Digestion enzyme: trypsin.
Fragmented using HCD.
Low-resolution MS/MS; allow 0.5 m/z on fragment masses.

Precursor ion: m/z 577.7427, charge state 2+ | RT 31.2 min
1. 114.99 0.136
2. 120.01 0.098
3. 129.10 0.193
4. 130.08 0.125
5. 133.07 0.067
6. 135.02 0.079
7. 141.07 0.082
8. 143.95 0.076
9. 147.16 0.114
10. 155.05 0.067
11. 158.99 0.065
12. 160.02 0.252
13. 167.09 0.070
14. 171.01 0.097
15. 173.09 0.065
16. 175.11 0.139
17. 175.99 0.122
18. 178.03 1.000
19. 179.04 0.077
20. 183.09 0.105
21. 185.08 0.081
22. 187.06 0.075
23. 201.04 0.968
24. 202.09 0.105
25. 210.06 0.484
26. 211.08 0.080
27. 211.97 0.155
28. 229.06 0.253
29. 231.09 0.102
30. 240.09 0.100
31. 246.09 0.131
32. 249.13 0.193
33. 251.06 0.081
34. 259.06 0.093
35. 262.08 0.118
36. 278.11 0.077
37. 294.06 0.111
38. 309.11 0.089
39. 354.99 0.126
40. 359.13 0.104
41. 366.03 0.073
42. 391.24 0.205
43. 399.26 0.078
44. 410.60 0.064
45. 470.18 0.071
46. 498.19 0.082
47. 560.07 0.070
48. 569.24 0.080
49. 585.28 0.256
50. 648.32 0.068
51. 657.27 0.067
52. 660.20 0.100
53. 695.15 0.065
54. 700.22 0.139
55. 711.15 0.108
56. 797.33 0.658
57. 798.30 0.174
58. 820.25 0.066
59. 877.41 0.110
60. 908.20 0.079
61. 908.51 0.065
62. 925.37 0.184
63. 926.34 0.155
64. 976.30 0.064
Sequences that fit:
1) DLEPDSYC(+57.02)R - very high, 99%
Chemical formula: C47H71N13O19S | Theoretical neutral mass: 1153.4710 Da | Precursor mass error: -0.1 ppm | Intensity explained: 32% | Cleavages seen: 7 of 8 | Cleavage: one end was not made by the enzyme | Order taken from the database: D1-L2
Marked peaks:
1. 114.99 0.136 "none"
2. 120.01 0.098 "none"
3. 129.10 0.193 "none"
4. 130.08 0.125 "none"
5. 133.07 0.067 "none"
6. 135.02 0.079 "none"
7. 141.07 0.082 "none"
8. 143.95 0.076 "none"
9. 147.16 0.114 "none"
10. 155.05 0.067 "none"
11. 158.99 0.065 "none"
12. 160.02 0.252 "none"
13. 167.09 0.070 "none"
14. 171.01 0.097 "none"
15. 173.09 0.065 "none"
16. 175.11 0.139 "y1"
17. 175.99 0.122 "none"
18. 178.03 1.000 "none"
19. 179.04 0.077 "none"
20. 183.09 0.105 "none"
21. 185.08 0.081 "none"
22. 187.06 0.075 "none"
23. 201.04 0.968 "a2"
24. 202.09 0.105 "none"
25. 210.06 0.484 "none"
26. 211.08 0.080 "none"
27. 211.97 0.155 "none"
28. 229.06 0.253 "b2"
29. 231.09 0.102 "none"
30. 240.09 0.100 "none"
31. 246.09 0.131 "none"
32. 249.13 0.193 "none"
33. 251.06 0.081 "none"
34. 259.06 0.093 "none"
35. 262.08 0.118 "none"
36. 278.11 0.077 "none"
37. 294.06 0.111 "none"
38. 309.11 0.089 "none"
39. 354.99 0.126 "none"
40. 359.13 0.104 "none"
41. 366.03 0.073 "none"
42. 391.24 0.205 "none"
43. 399.26 0.078 "y6^2+"
44. 410.60 0.064 "none"
45. 470.18 0.071 "none"
46. 498.19 0.082 "y3"
47. 560.07 0.070 "none"
48. 569.24 0.080 "none"
49. 585.28 0.256 "y4"
50. 648.32 0.068 "none"
51. 657.27 0.067 "b6"
52. 660.20 0.100 "none"
53. 695.15 0.065 "none"
54. 700.22 0.139 "y5"
55. 711.15 0.108 "none"
56. 797.33 0.658 "y6"
57. 798.30 0.174 "y6 13C"
58. 820.25 0.066 "b7"
59. 877.41 0.110 "none"
60. 908.20 0.079 "none"
61. 908.51 0.065 "none"
62. 925.37 0.184 "none"
63. 926.34 0.155 "y7"
64. 976.30 0.064 "none"